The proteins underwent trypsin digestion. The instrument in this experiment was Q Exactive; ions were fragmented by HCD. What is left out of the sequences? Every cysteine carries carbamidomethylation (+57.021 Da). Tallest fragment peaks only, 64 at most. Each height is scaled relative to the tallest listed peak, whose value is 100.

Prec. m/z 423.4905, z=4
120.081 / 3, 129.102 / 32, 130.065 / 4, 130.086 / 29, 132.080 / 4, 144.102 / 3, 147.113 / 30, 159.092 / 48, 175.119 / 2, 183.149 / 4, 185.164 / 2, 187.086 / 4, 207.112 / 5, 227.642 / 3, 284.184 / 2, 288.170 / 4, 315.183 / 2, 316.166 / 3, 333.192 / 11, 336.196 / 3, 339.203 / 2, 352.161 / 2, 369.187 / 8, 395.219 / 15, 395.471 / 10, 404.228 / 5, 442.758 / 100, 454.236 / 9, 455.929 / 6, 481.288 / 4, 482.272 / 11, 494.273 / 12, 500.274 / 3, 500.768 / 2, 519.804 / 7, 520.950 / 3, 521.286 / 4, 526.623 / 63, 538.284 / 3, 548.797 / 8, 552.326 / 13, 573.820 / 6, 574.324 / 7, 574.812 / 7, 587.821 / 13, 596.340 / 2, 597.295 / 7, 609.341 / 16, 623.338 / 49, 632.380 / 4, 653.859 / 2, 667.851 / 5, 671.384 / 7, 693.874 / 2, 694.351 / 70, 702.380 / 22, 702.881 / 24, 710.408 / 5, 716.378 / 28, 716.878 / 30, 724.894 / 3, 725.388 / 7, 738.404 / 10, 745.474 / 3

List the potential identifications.
1. IPDRLPDGRPAVAWK [almost certain, 99%]

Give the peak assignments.
y(1): 147.113
y(2): 333.192
y(3): 404.228
y(6): 671.384
y(6)^2: 336.196
y(8)^2: 442.758
y(9)^2: 500.274
y(10)^2: 548.797
y(12)^3: 455.929
y(13)^3: 494.273
y(14)^3: 526.623
b(4): 482.272
y(1)-H2O: 129.102
y(1)-NH3: 130.086
y(2)-H2O: 315.183
y(2)-NH3: 316.166
y(11)-H2O^2: 596.340
b(7)-H2O^2: 395.219
a(2): 183.149
internal PAVA: 339.203
internal PDR: 369.187
internal PDRLPD: 694.351
imm. W: 159.092